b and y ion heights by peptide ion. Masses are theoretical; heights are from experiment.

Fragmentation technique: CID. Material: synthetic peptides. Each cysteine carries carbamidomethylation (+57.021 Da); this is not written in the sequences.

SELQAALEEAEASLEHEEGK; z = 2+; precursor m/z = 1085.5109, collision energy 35
330.166 ... 0.025 [b3]
333.177 ... 0.046 [y3]
458.225 ... 0.139 [b4]
462.219 ... 0.091 [y4]
529.262 ... 0.150 [b5]
599.278 ... 0.425 [y5]
600.281 ... 0.410 [y11²⁺]
600.299 ... 0.410 [b6]
664.802 ... 0.052 [y12²⁺]
713.383 ... 0.228 [b7]
728.321 ... 0.371 [y6]
729.323 ... 0.215 [y13²⁺]
821.384 ... 0.076 [y15²⁺]
841.405 ... 0.508 [y7]
842.425 ... 0.324 [b8]
856.902 ... 0.211 [y16²⁺]
919.426 ... 0.138 [b17²⁺]
920.932 ... 0.419 [y17²⁺]
928.437 ... 0.855 [y8]
971.468 ... 0.444 [b9]
977.474 ... 0.569 [y18²⁺]
999.474 ... 0.966 [y9]
1012.458 ... 0.276 [b19²⁺]
1042.505 ... 0.551 [b10]
1128.517 ... 0.660 [y10]
1171.548 ... 0.252 [b11]
1199.554 ... 0.690 [y11]
1242.585 ... 0.300 [b12]
1328.596 ... 0.805 [y12]
1329.617 ... 0.507 [b13]
1442.701 ... 0.081 [b14]
1457.639 ... 1.000 [y13]
1570.723 ... 0.537 [y14]
1571.744 ... 0.562 [b15]
1641.760 ... 0.370 [y15]
1708.802 ... 0.110 [b16]
1712.797 ... 0.221 [y16]
1837.845 ... 0.081 [b17]
1840.856 ... 0.027 [y17]
1966.888 ... 0.111 [b18]

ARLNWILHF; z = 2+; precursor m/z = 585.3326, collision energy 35
166.086 ... 0.018 [y1]
228.140 ... 0.013 [b4²⁺]
228.146 ... 0.013 [b2]
265.160 ... 0.001 [y4²⁺]
303.145 ... 0.292 [y2]
321.180 ... 0.010 [b5²⁺]
341.230 ... 0.008 [b3]
358.200 ... 0.007 [y5²⁺]
377.722 ... 0.028 [b6²⁺]
415.221 ... 0.006 [y6²⁺]
416.229 ... 0.097 [y3]
434.264 ... 0.031 [b7²⁺]
455.272 ... 0.033 [b4]
471.763 ... 0.014 [y7²⁺]
502.793 ... 0.784 [b8²⁺]
529.313 ... 0.063 [y4]
549.814 ... 0.009 [y8²⁺]
641.352 ... 0.069 [b5]
715.393 ... 0.018 [y5]
754.436 ... 0.287 [b6]
829.436 ... 0.014 [y6]
867.520 ... 1.000 [b7]
942.520 ... 0.021 [y7]
1004.579 ... 0.132 [b8]
1098.621 ... 0.001 [y8]

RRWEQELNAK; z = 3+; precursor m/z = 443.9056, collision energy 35
147.113 ... 0.080 [y1]
157.108 ... 0.014 [b2²⁺]
218.150 ... 0.062 [y2]
223.142 ... 0.003 [y4²⁺]
250.148 ... 0.011 [b3²⁺]
287.663 ... 0.007 [y5²⁺]
313.210 ... 0.029 [b2]
314.669 ... 0.176 [b4²⁺]
332.193 ... 0.034 [y3]
378.699 ... 0.120 [b5²⁺]
416.214 ... 0.090 [y7²⁺]
499.762 ... 0.174 [b7²⁺]
509.254 ... 0.016 [y8²⁺]
556.783 ... 0.968 [b8²⁺]
574.320 ... 0.075 [y5]
587.304 ... 0.013 [y9²⁺]
592.302 ... 1.000 [b9²⁺]
628.331 ... 0.036 [b4]
702.378 ... 0.045 [y6]
756.390 ... 0.003 [b5]
831.421 ... 0.010 [y7]
885.433 ... 0.002 [b6]
998.517 ... 0.001 [b7]
1017.500 ... 0.005 [y8]
1112.560 ... 0.002 [b8]